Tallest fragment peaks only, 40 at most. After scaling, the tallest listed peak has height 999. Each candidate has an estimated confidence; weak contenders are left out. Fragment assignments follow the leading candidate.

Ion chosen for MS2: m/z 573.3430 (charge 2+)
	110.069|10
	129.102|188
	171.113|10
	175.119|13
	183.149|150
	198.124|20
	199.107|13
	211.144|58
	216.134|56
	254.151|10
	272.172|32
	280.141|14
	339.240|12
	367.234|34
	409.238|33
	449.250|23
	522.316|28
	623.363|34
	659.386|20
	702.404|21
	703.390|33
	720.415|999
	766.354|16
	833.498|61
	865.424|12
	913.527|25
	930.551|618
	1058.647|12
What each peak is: 175.12: y1, 272.17: y2, 522.32: y4, 623.36: y5, 720.42: y6, 833.50: y7, 930.55: y8, 1058.65: y9, 216.13: b2, 702.40: y6-H2O, 703.39: y6-NH3, 913.53: y8-NH3, 198.12: b2-H2O, 199.11: b2-NH3, 183.15: int PI-CO, 211.14: int PI, 339.24: int KPI, 449.25: int PTLH, 659.39: int PIPTLH, 110.07: imm(H)
Peptide call: SKPIPTLHPR
Conf.: firm, 99%
Modified residues: none; Error: -0.2 ppm; Backbone bonds with an ion: 8 of 9

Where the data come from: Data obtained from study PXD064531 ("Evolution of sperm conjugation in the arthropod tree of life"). Sample conditions: organism: Cuerna striata; material: spermatostyles (pooled from several males); extract: SDS-PAGE gel slice, in-gel tryptic digest; fraction: gel slice 4. Cleaved with trypsin. MS used: Orbitrap Fusion Lumos.